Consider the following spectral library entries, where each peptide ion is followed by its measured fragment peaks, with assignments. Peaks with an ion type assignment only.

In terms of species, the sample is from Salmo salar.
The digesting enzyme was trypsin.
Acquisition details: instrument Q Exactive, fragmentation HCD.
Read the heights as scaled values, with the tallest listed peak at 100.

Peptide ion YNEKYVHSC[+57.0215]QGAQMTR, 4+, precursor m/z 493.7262
136.076 100 imm(Y)
158.093 17 y1-NH3
175.120 65 y1
244.094 5 int(NE)
250.120 6 a2
259.140 31 y2-NH3
261.088 16 b2-NH3
276.167 42 y2
278.115 27 b2
407.159 8 b3
407.208 86 y3
517.257 18 y4-H2O
518.240 92 y4-NH3
535.266 83 y4
582.254 13 b9-H2O^2
589.274 4 y5-NH3
591.259 19 b9^2
655.287 14 b10^2
663.328 5 y6
675.285 5 b11-NH3^2
683.803 14 b11^2
698.313 13 b5
797.388 8 b6
934.444 8 b7
1021.464 4 b8
Confidence: confident, 99%

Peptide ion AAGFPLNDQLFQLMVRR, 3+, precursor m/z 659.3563
143.082 24 b2
175.120 19 y1
183.149 17 int(PL-CO)
200.103 22 b3
211.143 9 int(PL)
217.134 2 int(FP-CO)
245.128 5 int(FP)
440.212 4 int(PLND)
544.304 12 y4-NH3
568.270 5 int(PLNDQ)
587.333 8 y9-NH3^2
595.843 33 y9^2
657.388 4 y5-NH3
710.382 29 y11^2
766.921 14 y12^2
785.441 10 y6-NH3
806.942 10 y13-NH3^2
807.445 18 y13-NH3^2 isotope
815.448 100 y13^2
917.493 20 y15^2
932.508 8 y7-NH3
Confidence: confident, 99%

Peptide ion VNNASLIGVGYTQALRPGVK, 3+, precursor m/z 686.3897
147.112 7 y1
186.124 7 a2
197.092 10 b2-NH3
214.118 51 b2
254.148 9 int(PGV)
272.161 8 int(ASL)
327.203 10 int(IGVG)
328.162 21 b3
400.256 57 y4
556.354 13 y5
595.336 19 y11^2
673.384 48 y13^2
673.884 51 y13^2 isotope
694.386 11 b7-H2O
729.925 33 y14^2
740.474 17 y7
969.584 44 y9
1189.672 100 y11
1345.771 75 y13
Confidence: confident, 99%

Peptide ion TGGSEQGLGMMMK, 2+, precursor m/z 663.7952
101.072 14 imm(Q)
102.056 10 imm(E)
104.054 29 imm(M)
129.102 100 y1-H2O
130.086 36 y1-NH3
131.081 38 a2
147.112 61 y1
159.077 80 b2
184.071 9 int(GGS-H2O)
198.087 12 b3-H2O
199.072 6 int(SE-H2O)
202.081 7 int(GGS)
216.098 38 b3
217.081 9 int(SE)
258.108 10 int(EQ)
275.137 6 a4
278.152 56 y2
285.119 30 b4-H2O
303.131 11 b4
320.110 14 int(GMM)
331.124 8 int(GGSE)
409.193 50 y3
414.166 18 b5-H2O
540.238 7 y4
597.256 57 y5
599.249 8 b7-H2O
710.332 13 y6
767.361 71 y7
878.391 38 y8-NH3
1024.465 13 y9
1168.503 9 y11
Confidence: confident, 99%

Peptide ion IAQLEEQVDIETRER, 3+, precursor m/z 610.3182
157.133 23 a2
175.119 30 y1
185.129 12 b2
200.102 8 int(AQ)
215.139 7 int(LE-CO)
243.133 6 int(LE)
258.109 10 int(EQ)
281.159 5 y4^2
313.186 11 b3
402.221 47 y6^2
459.738 10 y7^2
509.270 9 y8^2
561.308 6 y4
573.304 18 y9^2
637.821 52 y10^2
673.328 8 y5-NH3
693.336 23 y11-H2O^2
702.343 51 y11^2
758.882 100 y12^2
786.410 8 y6-NH3
803.433 23 y6
813.910 20 y13-H2O^2
814.401 29 y13-NH3^2
822.911 27 y13^2
858.430 64 y14^2
901.439 20 y7-NH3
Confidence: confident, 99%

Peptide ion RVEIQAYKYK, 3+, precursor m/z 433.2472
101.072 26 imm(Q)
102.056 16 imm(E)
112.087 8 imm(R-NH3)
129.103 100 y1-H2O
130.087 12 y1-NH3
136.076 33 imm(Y)
147.113 13 y1
256.178 15 b2
292.164 15 y2-H2O
310.175 13 y2
357.226 12 a3
385.219 60 b3
470.310 9 a4
498.306 17 b4
601.334 4 y4
626.366 7 b5
672.373 7 y5
783.403 3 y6-NH3
Confidence: confident, 99%